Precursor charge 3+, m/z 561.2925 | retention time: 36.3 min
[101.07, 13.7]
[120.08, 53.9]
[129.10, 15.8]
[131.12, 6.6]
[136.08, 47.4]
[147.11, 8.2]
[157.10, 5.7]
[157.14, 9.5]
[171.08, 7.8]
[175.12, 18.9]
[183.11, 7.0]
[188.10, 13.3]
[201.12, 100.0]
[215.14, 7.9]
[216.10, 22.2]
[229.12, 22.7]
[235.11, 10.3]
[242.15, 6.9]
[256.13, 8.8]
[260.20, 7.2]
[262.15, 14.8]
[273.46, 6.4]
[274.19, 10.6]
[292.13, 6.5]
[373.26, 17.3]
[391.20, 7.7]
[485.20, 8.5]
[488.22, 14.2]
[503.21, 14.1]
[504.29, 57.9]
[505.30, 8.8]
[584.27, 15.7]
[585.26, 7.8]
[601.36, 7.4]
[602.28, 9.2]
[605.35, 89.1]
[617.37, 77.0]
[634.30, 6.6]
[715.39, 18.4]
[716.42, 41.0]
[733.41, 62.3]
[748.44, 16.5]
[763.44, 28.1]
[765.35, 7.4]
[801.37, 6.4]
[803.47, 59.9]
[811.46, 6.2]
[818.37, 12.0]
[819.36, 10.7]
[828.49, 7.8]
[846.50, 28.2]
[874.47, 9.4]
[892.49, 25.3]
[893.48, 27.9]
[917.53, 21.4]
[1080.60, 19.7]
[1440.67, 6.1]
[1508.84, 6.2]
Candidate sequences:
  NTADTVYALQTMVVR (confidence 99%)
Modifications: none
Formula: C72H120N20O24S
Precursor mass error: +3.1 ppm
Matched intensity: 55%
Cleavages seen: 11 of 14
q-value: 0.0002
Measured neutral mass: 1680.856 Da
Order not fixed by the main ion series: N1-T2, A3-T5
Fragment ions:
[101.07, 13.7] immonium Q
[120.08, 53.9] ?
[129.10, 15.8] ?
[131.12, 6.6] ?
[136.08, 47.4] immonium Y
[147.11, 8.2] ?
[157.10, 5.7] ?
[157.14, 9.5] ?
[171.08, 7.8] ?
[175.12, 18.9] y1
[183.11, 7.0] int(TV-H2O)
[188.10, 13.3] a2
[201.12, 100.0] int(TV)
[215.14, 7.9] ?
[216.10, 22.2] b2
[229.12, 22.7] ?
[235.11, 10.3] int(YA)
[242.15, 6.9] int(LQ)
[256.13, 8.8] ?
[260.20, 7.2] ?
[262.15, 14.8] ?
[273.46, 6.4] ?
[274.19, 10.6] y2
[292.13, 6.5] ?
[373.26, 17.3] y3
[391.20, 7.7] ?
[485.20, 8.5] b5-H2O
[488.22, 14.2] ?
[503.21, 14.1] b5
[504.29, 57.9] y4
[505.30, 8.8] ?
[584.27, 15.7] b6-H2O
[585.26, 7.8] b6-NH3
[601.36, 7.4] ?
[602.28, 9.2] b6
[605.35, 89.1] y5
[617.37, 77.0] ?
[634.30, 6.6] ?
[715.39, 18.4] y6-H2O
[716.42, 41.0] ?
[733.41, 62.3] y6
[748.44, 16.5] ?
[763.44, 28.1] ?
[765.35, 7.4] b7
[801.37, 6.4] ?
[803.47, 59.9] ?
[811.46, 6.2] ?
[818.37, 12.0] b8-H2O
[819.36, 10.7] b8-NH3
[828.49, 7.8] y7-H2O
[846.50, 28.2] y7
[874.47, 9.4] ?
[892.49, 25.3] ?
[893.48, 27.9] ?
[917.53, 21.4] y8
[1080.60, 19.7] y9
[1440.67, 6.1] ?
[1508.84, 6.2] ?

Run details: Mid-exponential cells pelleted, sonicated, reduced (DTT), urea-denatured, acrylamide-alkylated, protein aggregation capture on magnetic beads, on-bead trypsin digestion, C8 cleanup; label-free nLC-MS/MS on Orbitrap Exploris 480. Sample details: material: cells; genotype: wild type; treatment: electron donor: methanol; dose: 20 mM; medium: sulfate basal medium with cobalt and vitamin B12; time: mid-exponential phase. Proteins were cut into peptides with trypsin. Run on Orbitrap Exploris 480, fragmented with HCD.